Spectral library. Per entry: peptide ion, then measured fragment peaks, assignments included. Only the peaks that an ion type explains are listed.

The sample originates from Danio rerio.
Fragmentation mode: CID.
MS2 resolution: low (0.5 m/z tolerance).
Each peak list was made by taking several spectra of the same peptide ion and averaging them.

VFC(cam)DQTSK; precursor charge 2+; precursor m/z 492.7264
219.00 300 a2
247.00 151 b2
335.20 50 y3
369.60 121 y6(2+)
407.20 101 b3
408.40 30 b3 iso1
443.20 160 y7(2+)
463.20 85 y4
578.40 184 y5
633.20 24 b5-NH3
650.20 35 b5
720.40 42 y6-H2O
738.40 999 y6
Certainty: 99%

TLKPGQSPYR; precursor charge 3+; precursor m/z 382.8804
215.20 120 b2
338.20 32 y2
356.80 151 b7(2+)
377.00 989 precursor-H2O(3+)
435.40 220 y3
436.40 67 y3 iso1
466.80 999 y8(2+)
522.40 158 y4
Certainty: 99%

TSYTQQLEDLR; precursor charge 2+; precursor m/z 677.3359
288.20 754 y2
334.00 186 b3-H2O
403.20 615 y3
532.40 668 y4
533.40 165 y4 iso1
563.20 177 b5-H2O
583.40 657 y9(2+)
645.40 947 y5
646.40 483 y5 iso1
668.40 999 precursor-H2O(2+)
691.40 211 b6-H2O
756.40 206 y6-NH3
773.40 479 y6
774.40 257 y6 iso1
804.40 231 b7-H2O
822.40 191 b7
884.40 195 y7-NH3
901.40 406 y7
902.40 182 y7 iso1
933.40 200 b8-H2O
951.40 252 b8
1002.60 465 y8
1003.40 294 y8 iso1
1066.40 387 b9
1067.40 232 b9 iso1
1161.60 250 b10-H2O
1165.60 198 y9
Certainty: 99%